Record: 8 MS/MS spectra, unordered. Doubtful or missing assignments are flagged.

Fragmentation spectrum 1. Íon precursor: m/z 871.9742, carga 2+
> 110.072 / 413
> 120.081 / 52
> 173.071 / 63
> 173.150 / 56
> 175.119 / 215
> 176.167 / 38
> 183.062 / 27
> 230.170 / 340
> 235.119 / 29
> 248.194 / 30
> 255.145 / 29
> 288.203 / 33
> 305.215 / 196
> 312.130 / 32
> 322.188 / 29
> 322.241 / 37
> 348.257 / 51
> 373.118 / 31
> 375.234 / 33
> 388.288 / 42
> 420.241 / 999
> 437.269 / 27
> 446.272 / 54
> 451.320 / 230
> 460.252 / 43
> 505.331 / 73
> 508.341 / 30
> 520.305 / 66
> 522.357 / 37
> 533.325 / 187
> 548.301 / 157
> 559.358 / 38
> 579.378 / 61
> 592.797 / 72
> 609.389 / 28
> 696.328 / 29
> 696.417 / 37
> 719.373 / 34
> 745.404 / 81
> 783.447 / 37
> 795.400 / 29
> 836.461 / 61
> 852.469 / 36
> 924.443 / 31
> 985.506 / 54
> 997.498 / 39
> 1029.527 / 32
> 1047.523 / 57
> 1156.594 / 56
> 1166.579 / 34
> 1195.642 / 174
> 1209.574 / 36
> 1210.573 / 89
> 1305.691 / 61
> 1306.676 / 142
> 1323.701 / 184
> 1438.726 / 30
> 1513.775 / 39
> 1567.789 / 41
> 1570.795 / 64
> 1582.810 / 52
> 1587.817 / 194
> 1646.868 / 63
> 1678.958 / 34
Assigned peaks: {"b(1)": 420.241, "imm. H": 110.072, "y(1)": 175.119, "cleaved tag": 305.215, "y(12)": 1323.701, "y(11)": 1195.642, "b(2)": 548.301, "y(12)-NH3": 1306.676, "b(8)++": 592.797, "a(2)": 520.305, "y(12)-H2O": 1305.691, "b(7)": 1047.523, "y(4)": 446.272, "y(9)": 985.506, "y(5)": 559.358, "y(6)": 696.417, "y(7)": 783.447, "y(8)-H2O": 852.469, "b(8)-H2O": 1166.579, "b(11)-H2O++": 719.373, "y(2)": 288.203, "y(3)": 375.234, "internal-SSH": 312.130, "b(11)-NH3": 1438.726, "internal-HIA": 322.188}
Proposed peptide: [TMTpro]-DQPLDSSHIASIR (confidence 0.99)
Mods: a TMTpro tag on the N-terminus | Elemental formula: C68[13C]7H124N20[15N]2O25 | Theoretical neutral mass: 1741.9284 Da

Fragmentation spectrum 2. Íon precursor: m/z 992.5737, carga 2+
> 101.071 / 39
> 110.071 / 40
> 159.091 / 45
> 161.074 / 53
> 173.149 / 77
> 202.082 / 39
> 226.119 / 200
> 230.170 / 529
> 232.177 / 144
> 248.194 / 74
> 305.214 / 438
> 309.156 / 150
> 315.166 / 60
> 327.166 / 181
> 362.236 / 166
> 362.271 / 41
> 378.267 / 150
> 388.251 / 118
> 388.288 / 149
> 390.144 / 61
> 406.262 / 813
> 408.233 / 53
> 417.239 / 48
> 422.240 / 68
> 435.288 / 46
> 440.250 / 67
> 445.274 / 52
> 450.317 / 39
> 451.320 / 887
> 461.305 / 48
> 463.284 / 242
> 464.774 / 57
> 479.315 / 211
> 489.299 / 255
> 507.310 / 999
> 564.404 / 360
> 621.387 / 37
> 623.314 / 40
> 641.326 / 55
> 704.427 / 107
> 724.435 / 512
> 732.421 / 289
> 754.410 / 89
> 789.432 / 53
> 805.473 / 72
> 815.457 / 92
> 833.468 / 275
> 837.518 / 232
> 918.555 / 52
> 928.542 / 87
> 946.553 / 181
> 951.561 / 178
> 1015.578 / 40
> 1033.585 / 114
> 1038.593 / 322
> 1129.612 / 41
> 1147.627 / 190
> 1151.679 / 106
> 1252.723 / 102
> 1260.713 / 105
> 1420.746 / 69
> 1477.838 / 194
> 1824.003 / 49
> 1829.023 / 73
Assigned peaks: {"b(2)": 507.310, "y(1)": 451.320, "b(1)": 406.262, "y(3)": 724.435, "cleaved tag": 305.214, "y(2)": 564.404, "y(6)": 1038.593, "b(4)": 732.421, "b(5)": 833.468, "b(2)-H2O": 489.299, "y(4)": 837.518, "a(2)": 479.315, "internal-PQ": 226.119, "y(10)": 1477.838, "b(8)": 1147.627, "internal-TPQ": 327.166, "b(6)": 946.553, "y(5)": 951.561, "a(1)": 378.267, "internal-TPQ-H2O": 309.156, "b(7)": 1033.585, "a(4)": 704.427, "y(7)": 1151.679, "b(9)": 1260.713, "y(8)": 1252.723, "b(5)-H2O": 815.457, "b(6)-H2O": 928.542, "a(5)": 805.473, "b(10)": 1420.746, "internal-PQTL": 440.250, "internal-LSN": 315.166, "internal-PQTLSN": 641.326, "a(6)": 918.555, "b(8)-H2O": 1129.612, "b(7)-H2O": 1015.578, "imm. Q": 101.071, "internal-SN": 202.082}
Proposed peptide: [TMTpro]-TTPQTLSNLC[Carbamidomethyl]LK[TMTpro] (confidence 0.99)
Mods: a TMTpro tag on the N-terminus, carbamidomethylation on C10 and a TMTpro tag on K12 | Elemental formula: C74[13C]14H152N18[15N]4O26S | Theoretical neutral mass: 1983.1320 Da

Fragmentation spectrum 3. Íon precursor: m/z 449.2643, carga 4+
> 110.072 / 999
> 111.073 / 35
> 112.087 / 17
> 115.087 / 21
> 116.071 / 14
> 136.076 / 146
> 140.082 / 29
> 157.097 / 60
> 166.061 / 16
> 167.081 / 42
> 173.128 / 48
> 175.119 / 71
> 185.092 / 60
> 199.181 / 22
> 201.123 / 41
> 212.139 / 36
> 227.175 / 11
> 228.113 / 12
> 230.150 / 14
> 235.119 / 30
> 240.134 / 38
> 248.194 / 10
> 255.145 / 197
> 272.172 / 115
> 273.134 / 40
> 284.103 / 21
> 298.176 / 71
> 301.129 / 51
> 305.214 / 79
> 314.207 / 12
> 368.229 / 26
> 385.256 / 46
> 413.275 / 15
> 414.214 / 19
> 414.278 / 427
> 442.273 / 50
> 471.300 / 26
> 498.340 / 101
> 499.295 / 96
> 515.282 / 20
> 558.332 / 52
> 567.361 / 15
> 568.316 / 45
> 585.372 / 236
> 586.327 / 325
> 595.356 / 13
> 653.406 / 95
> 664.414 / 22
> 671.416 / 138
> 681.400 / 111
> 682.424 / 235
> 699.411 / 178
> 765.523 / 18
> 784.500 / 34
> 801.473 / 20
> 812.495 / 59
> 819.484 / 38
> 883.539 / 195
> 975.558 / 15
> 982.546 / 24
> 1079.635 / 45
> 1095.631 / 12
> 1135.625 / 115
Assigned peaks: {"imm. H": 110.072, "a(1)": 414.278, "b(3)": 586.327, "y(5)": 585.372, "y(6)": 682.424, "y(2)-NH3": 255.145, "b(4)": 699.411, "imm. Y": 136.076, "a(4)": 671.416, "y(2)": 272.172, "b(4)-H2O": 681.400, "y(4)": 498.340, "b(2)": 499.295, "cleaved tag": 305.214, "internal-PSL": 298.176, "y(1)": 175.119, "internal-PS": 185.092, "internal-PS-CO": 157.097, "b(5)": 812.495, "a(3)": 558.332, "internal-YH": 301.129, "b(1)": 442.273, "internal-SI-CO": 173.128, "y(3)": 385.256, "b(3)-H2O": 568.316, "internal-PS-H2O": 167.081, "internal-SI": 201.123, "internal-YH-CO": 273.134, "y(7)": 819.484, "imm. H M+1": 111.073, "a(5)": 784.500, "internal-HP": 235.119, "a(2)": 471.300, "y(3)-NH3": 368.229, "y(8)": 982.546, "y(6)-H2O": 664.414, "internal-II-CO": 199.181, "y(7)-H2O": 801.473, "internal-IYH": 414.214, "imm. R-NH3": 112.087, "y(5)-H2O": 567.361, "b(6)": 975.558, "y(9)": 1095.631, "internal-SII": 314.207, "internal-II": 227.175}
Proposed peptide: [TMTpro]-HGSIIYHPSLLPR (confidence 0.70); [TMTpro]-HGSIIYHPSILPR (confidence 0.30)

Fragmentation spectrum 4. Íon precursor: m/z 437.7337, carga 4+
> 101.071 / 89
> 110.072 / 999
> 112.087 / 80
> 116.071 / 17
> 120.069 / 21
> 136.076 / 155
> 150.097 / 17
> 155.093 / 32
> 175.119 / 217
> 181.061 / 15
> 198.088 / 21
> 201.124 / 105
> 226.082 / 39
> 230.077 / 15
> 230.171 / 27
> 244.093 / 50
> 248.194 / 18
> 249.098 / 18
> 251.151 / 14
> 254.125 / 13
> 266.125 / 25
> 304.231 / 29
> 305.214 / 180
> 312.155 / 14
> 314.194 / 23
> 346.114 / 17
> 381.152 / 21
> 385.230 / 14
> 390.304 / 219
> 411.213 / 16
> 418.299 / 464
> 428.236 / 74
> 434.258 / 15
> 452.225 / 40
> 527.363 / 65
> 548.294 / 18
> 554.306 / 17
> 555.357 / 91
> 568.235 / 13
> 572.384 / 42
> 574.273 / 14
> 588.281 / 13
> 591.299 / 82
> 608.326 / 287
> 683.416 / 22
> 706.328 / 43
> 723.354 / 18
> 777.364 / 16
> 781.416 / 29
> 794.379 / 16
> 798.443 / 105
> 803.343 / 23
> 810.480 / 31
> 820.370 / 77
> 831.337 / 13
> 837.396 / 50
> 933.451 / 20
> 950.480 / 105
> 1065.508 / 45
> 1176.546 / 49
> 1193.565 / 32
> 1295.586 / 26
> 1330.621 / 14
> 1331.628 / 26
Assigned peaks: {"imm. H": 110.072, "b(1)": 418.299, "y(4)": 608.326, "a(1)": 390.304, "y(1)": 175.119, "cleaved tag": 305.214, "imm. Y": 136.076, "y(7)": 950.480, "b(4)": 798.443, "b(2)": 555.357, "imm. Q": 101.071, "y(4)-NH3": 591.299, "imm. R-NH3": 112.087, "y(6)-NH3": 820.370, "y(3)-NH3": 428.236, "a(2)": 527.363, "internal-QD": 244.093, "y(6)": 837.396, "y(9)-NH3": 1176.546, "y(8)": 1065.508, "y(5)-NH3": 706.328, "y(9)": 1193.565, "b(4)-NH3": 781.416, "internal-HQ": 266.125, "y(2)-NH3": 314.194, "b(3)": 683.416, "internal-HQD": 381.152, "y(7)-NH3": 933.451, "y(5)": 723.354, "internal-ND": 230.077, "y(10)": 1330.621, "y(9)-H2O++": 588.281}
Proposed peptide: [TMTpro]-LHQDINDYNRR (confidence 0.99)
Mods: a TMTpro tag on the N-terminus | Elemental formula: C68[13C]7H119N23[15N]2O23 | Theoretical neutral mass: 1746.9086 Da

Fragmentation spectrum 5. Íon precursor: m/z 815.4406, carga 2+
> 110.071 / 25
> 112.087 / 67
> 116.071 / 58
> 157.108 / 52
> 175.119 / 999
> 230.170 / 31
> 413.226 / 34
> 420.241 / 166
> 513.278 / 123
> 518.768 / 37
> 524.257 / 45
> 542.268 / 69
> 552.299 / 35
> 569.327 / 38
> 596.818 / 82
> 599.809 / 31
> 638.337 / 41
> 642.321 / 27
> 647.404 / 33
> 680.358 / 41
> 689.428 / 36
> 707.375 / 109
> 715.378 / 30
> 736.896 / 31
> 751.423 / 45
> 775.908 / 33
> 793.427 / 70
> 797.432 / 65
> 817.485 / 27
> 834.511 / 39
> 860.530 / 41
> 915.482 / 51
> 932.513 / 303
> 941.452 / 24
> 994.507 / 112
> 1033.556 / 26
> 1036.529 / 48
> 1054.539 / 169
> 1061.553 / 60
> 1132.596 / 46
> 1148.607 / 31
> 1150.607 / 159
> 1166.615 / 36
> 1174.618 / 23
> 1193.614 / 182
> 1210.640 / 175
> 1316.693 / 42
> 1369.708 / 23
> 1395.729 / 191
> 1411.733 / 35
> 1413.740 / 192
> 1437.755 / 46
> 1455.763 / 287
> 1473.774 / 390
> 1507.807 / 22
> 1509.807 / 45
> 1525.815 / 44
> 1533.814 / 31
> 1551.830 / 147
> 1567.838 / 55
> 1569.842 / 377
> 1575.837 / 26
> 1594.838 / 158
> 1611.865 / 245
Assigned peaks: {"y(1)": 175.119, "b(5)": 932.513, "b(9)": 1455.763, "y(9)-NH3": 1193.614, "y(9)": 1210.640, "b(1)": 420.241, "internal-LRQD": 513.278, "y(9)-H2O++": 596.818, "imm. R-NH3": 112.087, "b(6)": 1061.553, "y(1)-H2O": 157.108, "b(5)-NH3": 915.482, "b(9)-H2O": 1437.755, "internal-EHTR": 524.257, "y(5)-H2O": 680.358, "y(4)": 569.327, "b(3)": 689.428, "y(4)-NH3": 552.299, "b(7)++": 599.809, "b(4)": 817.485, "a(6)": 1033.556, "imm. H": 110.071, "y(7)": 941.452}
Proposed peptide: [TMTpro]-DLRQDEHTRR (confidence 0.99)
Mods: a TMTpro tag on the N-terminus | Elemental formula: C60[13C]7H113N23[15N]2O22 | Theoretical neutral mass: 1628.8668 Da

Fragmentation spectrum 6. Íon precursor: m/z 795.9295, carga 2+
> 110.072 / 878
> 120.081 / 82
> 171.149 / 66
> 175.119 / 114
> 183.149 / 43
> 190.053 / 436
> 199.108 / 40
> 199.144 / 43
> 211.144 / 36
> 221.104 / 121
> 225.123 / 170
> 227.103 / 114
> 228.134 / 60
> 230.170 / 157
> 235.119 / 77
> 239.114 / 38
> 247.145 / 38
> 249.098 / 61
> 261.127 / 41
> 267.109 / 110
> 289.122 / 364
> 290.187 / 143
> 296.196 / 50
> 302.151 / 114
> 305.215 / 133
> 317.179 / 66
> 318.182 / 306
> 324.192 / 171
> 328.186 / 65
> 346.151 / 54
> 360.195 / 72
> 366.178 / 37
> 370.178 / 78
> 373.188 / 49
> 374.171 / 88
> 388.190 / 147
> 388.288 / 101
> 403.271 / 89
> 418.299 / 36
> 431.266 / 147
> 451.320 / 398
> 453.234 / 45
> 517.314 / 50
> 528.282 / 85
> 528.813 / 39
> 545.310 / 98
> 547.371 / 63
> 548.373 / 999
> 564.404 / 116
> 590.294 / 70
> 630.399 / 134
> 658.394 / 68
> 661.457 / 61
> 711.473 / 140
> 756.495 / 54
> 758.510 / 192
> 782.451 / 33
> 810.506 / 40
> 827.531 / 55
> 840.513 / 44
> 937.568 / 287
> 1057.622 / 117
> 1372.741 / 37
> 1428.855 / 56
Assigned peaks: {"imm. H": 110.072, "b(1)": 190.053, "y(1)": 451.320, "b(2)": 289.122, "y(5)": 937.568, "b(3)-CH4SO": 324.192, "b(2)-CH4SO": 225.123, "b(3)": 388.190, "y(3)": 711.473, "cleaved tag": 305.215, "y(2)": 564.404, "internal-PEF": 374.171, "imm. F": 120.081, "b(3)-H2O": 370.178, "a(3)": 360.195, "b(5)-CH4SO": 590.294, "internal-VVE": 328.186, "b(4)-CH4SO": 453.234, "y(4)": 840.513, "a(2)": 261.127, "y(6)-H2O++": 528.813, "internal-VEH": 366.178}
Proposed peptide: [Acetyl]-M[Oxidation]VVEHPEFLK[TMTpro] (confidence 0.99)
Mods: acetylation on the N-terminus, oxidation on M1 and a TMTpro tag on K10 | Elemental formula: C67[13C]7H116N14[15N]2O20S | Theoretical neutral mass: 1589.8448 Da

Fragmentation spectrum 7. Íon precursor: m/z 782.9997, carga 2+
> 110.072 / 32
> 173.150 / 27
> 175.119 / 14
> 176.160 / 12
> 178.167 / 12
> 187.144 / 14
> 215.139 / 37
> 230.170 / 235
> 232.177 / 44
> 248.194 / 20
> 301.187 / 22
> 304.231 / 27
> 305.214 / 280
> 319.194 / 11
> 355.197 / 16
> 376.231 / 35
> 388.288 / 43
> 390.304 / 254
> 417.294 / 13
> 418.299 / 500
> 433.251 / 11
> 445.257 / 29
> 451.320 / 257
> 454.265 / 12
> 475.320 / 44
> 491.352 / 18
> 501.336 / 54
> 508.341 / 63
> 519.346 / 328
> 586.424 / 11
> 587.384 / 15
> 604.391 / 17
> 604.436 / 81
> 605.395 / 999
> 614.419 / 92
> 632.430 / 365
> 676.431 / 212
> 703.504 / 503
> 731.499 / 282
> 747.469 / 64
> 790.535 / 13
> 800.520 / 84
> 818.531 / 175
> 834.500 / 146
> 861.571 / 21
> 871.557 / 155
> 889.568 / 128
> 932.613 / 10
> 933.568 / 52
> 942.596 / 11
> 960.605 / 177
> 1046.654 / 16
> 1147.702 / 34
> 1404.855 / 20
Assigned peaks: {"y(3)": 605.395, "a(4)": 703.504, "b(1)": 418.299, "b(3)": 632.430, "b(2)": 519.346, "b(4)": 731.499, "cleaved tag": 305.214, "y(1)": 451.320, "a(1)": 390.304, "y(4)": 676.431, "b(7)": 960.605, "b(5)": 818.531, "b(6)-H2O": 871.557, "y(6)": 834.500, "b(6)": 889.568, "b(3)-H2O": 614.419, "b(5)-H2O": 800.520, "a(3)": 604.436, "y(5)": 747.469, "y(2)": 508.341, "b(2)-H2O": 501.336, "y(7)": 933.568, "internal-TL": 215.139, "y(9)": 1147.702, "a(6)": 861.571, "a(2)": 491.352, "y(8)": 1046.654, "y(3)-H2O": 587.384, "internal-TL-CO": 187.144, "a(5)": 790.535, "b(7)-H2O": 942.596, "a(7)": 932.613}
Proposed peptide: [TMTpro]-ITLVSAAPGK[TMTpro] (confidence 0.99)
Mods: a TMTpro tag on the N-terminus and a TMTpro tag on K10 | Elemental formula: C59[13C]14H127N13[15N]4O19 | Theoretical neutral mass: 1563.9845 Da

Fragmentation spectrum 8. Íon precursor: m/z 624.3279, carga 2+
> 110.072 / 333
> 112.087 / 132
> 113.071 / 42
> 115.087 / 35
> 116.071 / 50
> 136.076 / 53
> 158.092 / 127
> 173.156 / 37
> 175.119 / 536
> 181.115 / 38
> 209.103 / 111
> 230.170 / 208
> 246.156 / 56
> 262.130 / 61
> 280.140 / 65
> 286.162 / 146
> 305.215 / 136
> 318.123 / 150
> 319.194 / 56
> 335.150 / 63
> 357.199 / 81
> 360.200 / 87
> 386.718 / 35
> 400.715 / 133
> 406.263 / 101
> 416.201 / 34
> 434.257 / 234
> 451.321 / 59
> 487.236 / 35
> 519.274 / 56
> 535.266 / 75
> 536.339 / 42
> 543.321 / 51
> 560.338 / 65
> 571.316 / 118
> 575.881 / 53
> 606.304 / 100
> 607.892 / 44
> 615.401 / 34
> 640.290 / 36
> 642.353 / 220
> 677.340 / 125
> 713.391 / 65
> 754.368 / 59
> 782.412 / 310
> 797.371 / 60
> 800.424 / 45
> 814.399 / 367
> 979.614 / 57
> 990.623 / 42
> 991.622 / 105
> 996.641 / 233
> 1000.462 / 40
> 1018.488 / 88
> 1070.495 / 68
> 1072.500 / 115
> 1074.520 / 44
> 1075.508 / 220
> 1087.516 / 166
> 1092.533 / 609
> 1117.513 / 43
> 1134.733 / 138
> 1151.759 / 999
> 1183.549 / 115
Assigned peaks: {"y(1)": 175.119, "y(7)": 814.399, "imm. H": 110.072, "b(5)-H2O": 782.412, "b(1)": 434.257, "b(3)": 642.353, "y(2)-NH3": 318.123, "cleaved tag": 305.215, "b(5)++": 400.715, "imm. R-NH3": 112.087, "y(1)-NH3": 158.092, "y(6)": 677.340, "b(2)": 571.316, "a(1)": 406.263, "y(5)": 606.304, "b(4)++": 357.199, "y(4)": 535.266, "b(4)": 713.391, "internal-HAA": 280.140, "y(2)": 335.150, "y(7)-NH3": 797.371, "a(2)": 543.321, "b(5)": 800.424}
Proposed peptide: [TMTpro]-EHAASLC[Carbamidomethyl]R (confidence 0.99)
Mods: a TMTpro tag on the N-terminus and carbamidomethylation on C7 | Elemental formula: C45[13C]7H87N15[15N]2O16S | Theoretical neutral mass: 1246.6413 Da

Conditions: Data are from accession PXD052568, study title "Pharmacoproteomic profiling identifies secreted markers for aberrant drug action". The sample is from Homo sapiens. Enzymatic digestion was performed using trypsin.